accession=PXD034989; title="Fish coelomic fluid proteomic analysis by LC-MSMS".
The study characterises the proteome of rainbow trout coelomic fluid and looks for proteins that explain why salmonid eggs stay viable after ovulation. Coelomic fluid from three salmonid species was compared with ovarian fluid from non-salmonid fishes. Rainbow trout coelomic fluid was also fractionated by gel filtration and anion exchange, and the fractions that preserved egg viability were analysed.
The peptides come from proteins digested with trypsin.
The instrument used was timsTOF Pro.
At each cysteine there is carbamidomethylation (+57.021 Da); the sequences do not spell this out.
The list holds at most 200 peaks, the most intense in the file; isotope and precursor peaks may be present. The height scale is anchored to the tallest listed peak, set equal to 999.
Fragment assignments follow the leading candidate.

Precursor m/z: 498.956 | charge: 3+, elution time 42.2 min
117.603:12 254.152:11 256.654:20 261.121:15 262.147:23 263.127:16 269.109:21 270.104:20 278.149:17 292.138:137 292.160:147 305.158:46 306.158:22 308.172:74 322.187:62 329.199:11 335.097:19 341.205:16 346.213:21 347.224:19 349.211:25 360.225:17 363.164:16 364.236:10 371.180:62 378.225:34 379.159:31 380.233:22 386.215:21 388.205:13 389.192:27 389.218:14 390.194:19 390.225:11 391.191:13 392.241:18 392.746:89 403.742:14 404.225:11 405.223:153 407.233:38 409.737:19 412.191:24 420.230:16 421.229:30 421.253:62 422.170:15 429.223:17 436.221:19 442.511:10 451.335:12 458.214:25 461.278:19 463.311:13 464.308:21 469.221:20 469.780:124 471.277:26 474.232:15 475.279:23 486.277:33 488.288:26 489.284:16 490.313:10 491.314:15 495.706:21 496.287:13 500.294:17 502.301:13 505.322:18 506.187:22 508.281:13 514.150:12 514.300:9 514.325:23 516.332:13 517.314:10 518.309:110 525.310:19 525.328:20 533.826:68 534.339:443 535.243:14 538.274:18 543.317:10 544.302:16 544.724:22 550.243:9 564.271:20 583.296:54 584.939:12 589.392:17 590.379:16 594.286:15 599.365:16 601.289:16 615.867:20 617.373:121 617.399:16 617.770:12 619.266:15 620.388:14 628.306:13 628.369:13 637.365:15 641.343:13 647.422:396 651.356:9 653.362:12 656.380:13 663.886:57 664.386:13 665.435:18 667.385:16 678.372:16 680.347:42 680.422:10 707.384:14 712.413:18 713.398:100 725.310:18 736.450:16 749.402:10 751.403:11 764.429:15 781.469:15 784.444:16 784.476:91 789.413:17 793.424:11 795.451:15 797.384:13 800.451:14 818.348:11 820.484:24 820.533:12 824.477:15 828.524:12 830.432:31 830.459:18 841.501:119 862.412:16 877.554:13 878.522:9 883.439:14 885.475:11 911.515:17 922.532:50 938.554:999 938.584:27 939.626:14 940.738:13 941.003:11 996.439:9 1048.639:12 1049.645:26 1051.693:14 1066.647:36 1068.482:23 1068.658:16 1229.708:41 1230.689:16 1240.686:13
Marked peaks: 261.121 (int. PY) | 292.138 (int. PGH) | 305.158 (y2-NH3+) | 306.158 (y2-NH3+ 13C) | 308.172 (int. GHI) | 322.187 (y2+) | 360.225 (int. LVF) | 364.236 (int. HIL) | 389.218 (int. PYK) | 392.746 (y6++) | 404.225 (y3-NH3+) | 405.223 (int. PGHI) | 421.253 (y3+) | 469.780 (y8++) | 475.279 (y12+++) | 517.314 (y4-NH3+) | 518.309 (int. PGHIL) | 525.310 (y9-NH3++) | 533.826 (y9++) | 534.339 (y4+) | 617.373 (int. PGHILV) | 647.422 (y5+) | 663.886 (y11++) | 664.386 (y11++ 13C) | 680.347 (int. PYKPGH) | 712.413 (y12++) | 784.476 (y6+) | 824.477 (y7-NH3+) | 830.432 (b8-H2O+) | 841.501 (y7+) | 938.554 (y8+) | 1066.647 (y9+) | 1229.708 (y10+)
First choice: APPYKPGHILVFR
Estimated confidence: 99%
Modifications: none
Monoisotopic mass: 1493.8507 Da
Matched intensity: 58%
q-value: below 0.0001
Measured neutral mass: 1493.846 Da